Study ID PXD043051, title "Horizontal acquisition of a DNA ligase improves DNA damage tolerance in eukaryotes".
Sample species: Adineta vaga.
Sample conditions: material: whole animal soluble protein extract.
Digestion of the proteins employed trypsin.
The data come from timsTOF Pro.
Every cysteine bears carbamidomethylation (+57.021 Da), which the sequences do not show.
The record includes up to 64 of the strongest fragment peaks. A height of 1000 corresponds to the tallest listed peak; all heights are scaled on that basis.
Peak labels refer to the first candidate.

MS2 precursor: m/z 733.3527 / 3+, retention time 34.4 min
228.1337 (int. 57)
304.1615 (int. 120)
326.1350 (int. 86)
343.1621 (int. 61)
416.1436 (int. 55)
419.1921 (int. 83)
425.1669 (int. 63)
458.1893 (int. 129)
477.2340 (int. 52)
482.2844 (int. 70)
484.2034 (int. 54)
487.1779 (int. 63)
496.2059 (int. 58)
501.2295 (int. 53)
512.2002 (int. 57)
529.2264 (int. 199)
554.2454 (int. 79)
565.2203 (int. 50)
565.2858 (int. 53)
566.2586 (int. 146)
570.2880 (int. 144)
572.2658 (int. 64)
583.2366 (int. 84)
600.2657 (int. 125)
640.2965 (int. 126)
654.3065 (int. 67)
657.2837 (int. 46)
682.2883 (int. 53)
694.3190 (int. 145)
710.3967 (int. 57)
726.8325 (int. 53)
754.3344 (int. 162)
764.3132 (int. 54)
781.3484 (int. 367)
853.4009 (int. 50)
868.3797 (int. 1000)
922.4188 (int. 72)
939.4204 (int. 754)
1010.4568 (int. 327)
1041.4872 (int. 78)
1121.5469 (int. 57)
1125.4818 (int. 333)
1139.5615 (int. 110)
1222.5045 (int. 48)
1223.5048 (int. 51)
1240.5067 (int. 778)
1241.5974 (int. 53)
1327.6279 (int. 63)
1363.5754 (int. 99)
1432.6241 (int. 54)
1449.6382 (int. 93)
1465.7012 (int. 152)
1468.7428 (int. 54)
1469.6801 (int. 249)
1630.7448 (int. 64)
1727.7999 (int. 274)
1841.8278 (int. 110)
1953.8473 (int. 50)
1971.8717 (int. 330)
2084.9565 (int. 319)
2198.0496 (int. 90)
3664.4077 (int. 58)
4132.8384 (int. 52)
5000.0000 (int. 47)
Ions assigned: 477.23 is y4, 570.29 is b10-18^2+, 640.30 is y5, 754.33 is y6, 853.40 is y7, 922.42 is y8-18, 939.42 is b8-18, 1041.49 is y9, 1139.56 is b10-18, 1241.60 is y11, 1327.63 is b12-18, 1630.74 is y14, 1727.80 is y15, 1953.85 is y17-18, 1971.87 is y17, 2084.96 is y18, 2198.05 is prec
Possible peptides:
  IIEDPHHDSITSVNYSNEK (prob. 99%)
Chemical formula: C94H144N26O35; Monoisotopic mass: 2197.0287 Da; Matched intensity: 31%; Residues whose order the peaks leave open: E3-D4, H6-D8, S9-I10, T11-S12, S16-K19